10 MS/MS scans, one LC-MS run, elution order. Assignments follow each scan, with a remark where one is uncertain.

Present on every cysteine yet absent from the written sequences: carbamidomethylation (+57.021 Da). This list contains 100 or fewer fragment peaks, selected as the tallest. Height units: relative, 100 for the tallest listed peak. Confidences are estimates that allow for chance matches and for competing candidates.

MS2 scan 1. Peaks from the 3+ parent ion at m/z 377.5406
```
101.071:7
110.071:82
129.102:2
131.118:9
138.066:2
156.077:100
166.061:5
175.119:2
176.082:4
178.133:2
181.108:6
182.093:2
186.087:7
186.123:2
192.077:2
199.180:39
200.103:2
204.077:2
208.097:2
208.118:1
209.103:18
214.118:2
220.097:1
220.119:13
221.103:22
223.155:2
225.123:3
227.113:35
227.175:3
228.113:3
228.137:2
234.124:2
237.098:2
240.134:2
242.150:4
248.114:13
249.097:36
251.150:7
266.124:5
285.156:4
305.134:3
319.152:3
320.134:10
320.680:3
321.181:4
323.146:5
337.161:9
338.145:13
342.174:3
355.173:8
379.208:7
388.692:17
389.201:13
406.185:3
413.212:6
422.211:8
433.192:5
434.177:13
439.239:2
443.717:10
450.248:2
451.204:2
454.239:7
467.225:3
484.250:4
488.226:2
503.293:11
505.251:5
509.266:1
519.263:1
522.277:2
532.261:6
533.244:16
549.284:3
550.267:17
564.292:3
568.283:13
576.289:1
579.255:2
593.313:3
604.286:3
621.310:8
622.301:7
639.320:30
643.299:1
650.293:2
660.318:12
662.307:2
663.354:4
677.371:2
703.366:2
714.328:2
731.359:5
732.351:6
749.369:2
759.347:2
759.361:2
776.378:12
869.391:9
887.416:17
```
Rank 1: unassigned

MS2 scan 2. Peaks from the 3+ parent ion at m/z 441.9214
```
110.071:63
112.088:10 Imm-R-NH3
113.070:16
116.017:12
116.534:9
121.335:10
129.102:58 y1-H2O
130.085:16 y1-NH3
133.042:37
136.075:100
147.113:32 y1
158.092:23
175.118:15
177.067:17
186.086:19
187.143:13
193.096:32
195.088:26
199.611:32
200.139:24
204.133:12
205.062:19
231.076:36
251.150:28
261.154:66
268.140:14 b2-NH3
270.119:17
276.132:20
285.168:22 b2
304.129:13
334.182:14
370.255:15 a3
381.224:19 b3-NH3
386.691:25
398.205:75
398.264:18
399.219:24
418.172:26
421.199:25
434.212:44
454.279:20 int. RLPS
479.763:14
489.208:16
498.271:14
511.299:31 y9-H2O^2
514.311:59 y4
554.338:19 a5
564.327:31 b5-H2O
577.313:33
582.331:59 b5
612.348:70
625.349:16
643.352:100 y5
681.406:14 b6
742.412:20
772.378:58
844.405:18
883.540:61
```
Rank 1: QRLPSVENRPK
How sure: high, 95%
Molecular formula: C56H98N20O17; Bonds covered: 5 of 10

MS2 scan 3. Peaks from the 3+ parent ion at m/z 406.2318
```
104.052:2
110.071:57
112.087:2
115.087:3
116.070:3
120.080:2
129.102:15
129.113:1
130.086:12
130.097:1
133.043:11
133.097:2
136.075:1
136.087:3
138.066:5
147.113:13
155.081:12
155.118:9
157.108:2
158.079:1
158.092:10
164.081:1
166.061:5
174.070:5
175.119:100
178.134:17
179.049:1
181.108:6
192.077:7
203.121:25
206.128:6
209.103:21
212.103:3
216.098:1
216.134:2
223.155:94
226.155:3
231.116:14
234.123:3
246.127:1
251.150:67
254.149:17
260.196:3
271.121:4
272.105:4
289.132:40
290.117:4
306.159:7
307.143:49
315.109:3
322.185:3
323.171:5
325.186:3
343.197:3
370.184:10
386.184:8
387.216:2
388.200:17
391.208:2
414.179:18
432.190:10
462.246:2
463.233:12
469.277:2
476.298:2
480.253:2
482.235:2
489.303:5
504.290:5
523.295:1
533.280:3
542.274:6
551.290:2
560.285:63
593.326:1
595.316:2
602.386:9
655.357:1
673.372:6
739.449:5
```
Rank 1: no reliable match

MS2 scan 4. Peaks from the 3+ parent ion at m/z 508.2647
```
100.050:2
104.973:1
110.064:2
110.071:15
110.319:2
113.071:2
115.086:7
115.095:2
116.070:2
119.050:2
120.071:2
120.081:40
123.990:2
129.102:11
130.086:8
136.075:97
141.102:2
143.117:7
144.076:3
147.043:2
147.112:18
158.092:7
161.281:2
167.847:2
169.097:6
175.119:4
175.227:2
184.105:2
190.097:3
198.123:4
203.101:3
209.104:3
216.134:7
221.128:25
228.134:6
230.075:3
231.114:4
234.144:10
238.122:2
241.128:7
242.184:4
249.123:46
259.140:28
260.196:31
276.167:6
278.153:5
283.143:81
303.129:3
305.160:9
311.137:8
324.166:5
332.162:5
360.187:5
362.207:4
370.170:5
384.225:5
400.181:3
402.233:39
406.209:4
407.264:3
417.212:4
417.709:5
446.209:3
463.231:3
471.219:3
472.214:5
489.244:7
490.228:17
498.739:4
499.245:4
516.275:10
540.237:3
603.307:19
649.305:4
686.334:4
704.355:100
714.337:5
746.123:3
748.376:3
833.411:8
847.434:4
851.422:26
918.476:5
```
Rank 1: no confident match

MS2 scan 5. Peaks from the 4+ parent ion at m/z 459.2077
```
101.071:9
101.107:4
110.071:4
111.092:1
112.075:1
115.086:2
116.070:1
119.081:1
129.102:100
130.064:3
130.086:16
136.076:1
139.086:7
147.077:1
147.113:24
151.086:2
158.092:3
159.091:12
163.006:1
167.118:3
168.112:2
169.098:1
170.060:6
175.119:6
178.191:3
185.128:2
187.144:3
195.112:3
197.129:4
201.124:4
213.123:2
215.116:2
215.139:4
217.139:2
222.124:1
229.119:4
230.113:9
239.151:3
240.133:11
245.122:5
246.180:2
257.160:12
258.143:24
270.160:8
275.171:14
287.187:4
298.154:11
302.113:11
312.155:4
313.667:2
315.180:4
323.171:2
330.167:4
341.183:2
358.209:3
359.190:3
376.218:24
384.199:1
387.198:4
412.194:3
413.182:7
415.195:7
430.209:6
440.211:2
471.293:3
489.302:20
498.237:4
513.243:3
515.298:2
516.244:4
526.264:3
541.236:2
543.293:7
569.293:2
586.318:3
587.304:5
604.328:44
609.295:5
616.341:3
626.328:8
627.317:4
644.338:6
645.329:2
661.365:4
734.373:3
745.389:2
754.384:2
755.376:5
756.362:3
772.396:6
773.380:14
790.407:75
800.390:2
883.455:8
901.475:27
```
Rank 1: unassigned

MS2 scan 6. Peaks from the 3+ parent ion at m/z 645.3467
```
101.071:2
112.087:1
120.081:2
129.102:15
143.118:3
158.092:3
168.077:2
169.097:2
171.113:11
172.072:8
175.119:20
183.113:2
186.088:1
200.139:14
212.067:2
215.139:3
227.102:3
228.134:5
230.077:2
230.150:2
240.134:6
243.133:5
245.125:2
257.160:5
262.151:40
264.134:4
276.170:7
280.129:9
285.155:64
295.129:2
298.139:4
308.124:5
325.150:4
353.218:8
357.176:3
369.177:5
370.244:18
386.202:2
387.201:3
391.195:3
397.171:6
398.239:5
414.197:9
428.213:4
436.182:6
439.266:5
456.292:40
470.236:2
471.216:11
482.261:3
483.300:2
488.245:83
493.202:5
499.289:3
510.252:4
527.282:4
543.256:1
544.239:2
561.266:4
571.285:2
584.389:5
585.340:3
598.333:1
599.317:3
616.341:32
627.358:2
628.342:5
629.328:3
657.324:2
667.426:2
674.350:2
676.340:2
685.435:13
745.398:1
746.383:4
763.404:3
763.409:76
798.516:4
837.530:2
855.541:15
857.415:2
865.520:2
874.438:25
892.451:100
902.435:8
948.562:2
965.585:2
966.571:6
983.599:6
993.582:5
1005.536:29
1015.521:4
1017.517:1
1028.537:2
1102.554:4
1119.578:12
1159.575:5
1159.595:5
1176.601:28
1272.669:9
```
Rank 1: unknown

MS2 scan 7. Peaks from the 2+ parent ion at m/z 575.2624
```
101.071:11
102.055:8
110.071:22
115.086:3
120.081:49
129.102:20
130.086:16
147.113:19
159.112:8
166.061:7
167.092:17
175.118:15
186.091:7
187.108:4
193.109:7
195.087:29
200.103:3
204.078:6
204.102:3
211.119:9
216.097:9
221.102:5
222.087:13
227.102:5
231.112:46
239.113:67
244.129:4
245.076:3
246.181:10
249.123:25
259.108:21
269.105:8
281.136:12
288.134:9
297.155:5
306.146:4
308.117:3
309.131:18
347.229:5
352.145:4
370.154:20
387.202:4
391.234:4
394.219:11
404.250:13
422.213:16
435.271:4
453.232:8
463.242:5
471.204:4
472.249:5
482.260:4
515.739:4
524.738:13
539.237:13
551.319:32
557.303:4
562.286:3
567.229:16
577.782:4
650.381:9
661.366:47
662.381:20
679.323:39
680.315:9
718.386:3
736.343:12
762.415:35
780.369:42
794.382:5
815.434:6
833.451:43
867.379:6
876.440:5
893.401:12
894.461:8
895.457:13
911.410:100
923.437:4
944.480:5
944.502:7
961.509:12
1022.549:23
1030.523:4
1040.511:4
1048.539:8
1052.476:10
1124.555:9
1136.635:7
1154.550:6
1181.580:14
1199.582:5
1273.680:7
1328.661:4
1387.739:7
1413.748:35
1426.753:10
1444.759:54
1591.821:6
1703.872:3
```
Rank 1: no confident match
Seems to contain ions of: EFGGGHIKDEVFGTVK, 3+, precursor 573.96. Ions: y1 147.11, y2 246.18, y3 347.23, y4 404.25, y5 551.32, y8 894.46, y9 1022.55

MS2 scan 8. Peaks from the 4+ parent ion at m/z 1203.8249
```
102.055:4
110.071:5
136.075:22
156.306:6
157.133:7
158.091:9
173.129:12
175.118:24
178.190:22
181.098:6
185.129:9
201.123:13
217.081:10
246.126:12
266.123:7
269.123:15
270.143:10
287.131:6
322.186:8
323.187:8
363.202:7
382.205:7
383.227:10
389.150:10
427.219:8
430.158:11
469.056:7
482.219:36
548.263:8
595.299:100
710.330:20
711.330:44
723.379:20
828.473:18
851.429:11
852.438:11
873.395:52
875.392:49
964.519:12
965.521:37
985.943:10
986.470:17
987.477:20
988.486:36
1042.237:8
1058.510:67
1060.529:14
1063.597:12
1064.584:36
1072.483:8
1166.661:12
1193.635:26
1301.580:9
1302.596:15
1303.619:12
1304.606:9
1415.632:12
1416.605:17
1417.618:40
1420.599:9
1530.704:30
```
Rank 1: unknown

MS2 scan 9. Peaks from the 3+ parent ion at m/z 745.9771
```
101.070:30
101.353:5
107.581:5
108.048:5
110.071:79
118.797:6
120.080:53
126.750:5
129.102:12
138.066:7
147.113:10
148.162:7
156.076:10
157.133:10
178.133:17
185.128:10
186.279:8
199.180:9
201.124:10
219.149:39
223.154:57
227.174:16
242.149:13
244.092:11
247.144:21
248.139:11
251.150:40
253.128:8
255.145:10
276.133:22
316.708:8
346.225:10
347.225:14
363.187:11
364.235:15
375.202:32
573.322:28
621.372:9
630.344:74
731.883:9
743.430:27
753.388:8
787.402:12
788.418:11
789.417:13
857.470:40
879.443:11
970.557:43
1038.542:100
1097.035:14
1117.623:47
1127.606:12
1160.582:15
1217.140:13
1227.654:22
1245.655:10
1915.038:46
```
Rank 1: none found
Seems to contain ions of: VFQFLNLGPLSEK, 2+, precursor 746.41. Ions: y1 147.11, b2 247.14, y3 363.19, b3 375.20, y5 573.32, y6 630.34, y7 743.43, y8 857.47, y9 970.56, y10 1117.62

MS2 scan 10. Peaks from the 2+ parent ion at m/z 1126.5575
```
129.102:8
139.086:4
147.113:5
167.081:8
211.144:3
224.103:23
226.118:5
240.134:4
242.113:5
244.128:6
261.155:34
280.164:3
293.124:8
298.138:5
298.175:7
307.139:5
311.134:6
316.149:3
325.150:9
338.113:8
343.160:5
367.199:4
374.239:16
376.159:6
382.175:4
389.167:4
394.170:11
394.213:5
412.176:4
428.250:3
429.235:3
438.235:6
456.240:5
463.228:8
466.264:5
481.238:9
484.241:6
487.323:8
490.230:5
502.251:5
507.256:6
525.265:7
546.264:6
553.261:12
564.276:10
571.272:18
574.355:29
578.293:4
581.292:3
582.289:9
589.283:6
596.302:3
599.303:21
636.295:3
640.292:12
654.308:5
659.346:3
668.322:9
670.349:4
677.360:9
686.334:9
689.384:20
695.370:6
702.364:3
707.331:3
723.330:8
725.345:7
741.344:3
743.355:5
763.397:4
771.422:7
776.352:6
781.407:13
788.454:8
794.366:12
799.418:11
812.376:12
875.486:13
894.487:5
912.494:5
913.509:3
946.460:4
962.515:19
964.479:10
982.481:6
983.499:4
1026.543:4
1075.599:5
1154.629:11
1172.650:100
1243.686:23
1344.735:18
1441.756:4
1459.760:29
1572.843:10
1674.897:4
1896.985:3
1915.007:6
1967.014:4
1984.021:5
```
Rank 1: no peptide assigned

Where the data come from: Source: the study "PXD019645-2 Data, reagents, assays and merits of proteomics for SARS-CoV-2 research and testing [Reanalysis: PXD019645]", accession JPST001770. Enzyme used for proteolysis: trypsin. The experiment used Orbitrap Fusion Lumos as its mass spectrometer.